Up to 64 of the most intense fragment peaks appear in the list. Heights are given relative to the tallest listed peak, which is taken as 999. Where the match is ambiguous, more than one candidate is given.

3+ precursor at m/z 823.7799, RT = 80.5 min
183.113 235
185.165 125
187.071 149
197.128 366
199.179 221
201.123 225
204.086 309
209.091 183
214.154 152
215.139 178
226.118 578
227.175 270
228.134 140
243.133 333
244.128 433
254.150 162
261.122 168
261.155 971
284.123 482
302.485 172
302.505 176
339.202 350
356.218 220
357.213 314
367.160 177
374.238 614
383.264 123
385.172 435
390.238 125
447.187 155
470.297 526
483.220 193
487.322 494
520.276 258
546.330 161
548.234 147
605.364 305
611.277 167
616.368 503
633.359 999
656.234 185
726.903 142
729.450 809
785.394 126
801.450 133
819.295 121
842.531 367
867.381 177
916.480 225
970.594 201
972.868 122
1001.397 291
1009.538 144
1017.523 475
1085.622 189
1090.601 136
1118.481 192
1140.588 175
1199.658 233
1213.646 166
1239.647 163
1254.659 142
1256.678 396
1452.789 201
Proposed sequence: DKLLYPADTPVGNDQLLEILNK
Match confidence: high, 99%
Monoisotopic mass: 2468.3163 Da | Matched intensity: 76% | Bond coverage: 17 of 21 | Organism: Homo sapiens | Termini: one end was not made by the enzyme
Labelled peaks: y2 at 261.155; y3 at 374.238; y4 at 487.322; y5 at 616.368; y6 at 729.450; y7 at 842.531; y8 at 970.594; y9 at 1085.622; y10 at 1199.658; y11 at 1256.678; y13 at 1452.789; y13(2+) at 726.903; b2 at 244.128; b3 at 357.213; b4 at 470.297; b5 at 633.359; b7 at 801.450; b8 at 916.480; b9 at 1017.523; b11 at 1213.646; y6-H2O(2+) at 356.218; y11-NH3 at 1239.647; b2-H2O at 226.118; b3-H2O at 339.202; a5 at 605.364; AD internal at 187.071; PV internal at 197.128; LL-CO internal at 199.179; LE-CO internal at 215.139; LL internal at 227.175; LN internal at 228.134; LE internal at 243.133; PVG internal at 254.150; YP internal at 261.122; PAD internal at 284.123; PADT internal at 385.172; LLY internal at 390.238; YPAD internal at 447.187; PVGND internal at 483.220; PVGNDQ internal at 611.277

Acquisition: This one is from Homo sapiens. Recorded for this sample: material: Achilles tendon biopsy; clinical group: acute Achilles tendon rupture; method: C18 nanoLC, Q Exactive HF, data-dependent HCD. Protease for the digest: trypsin. The fragmentation method was HCD.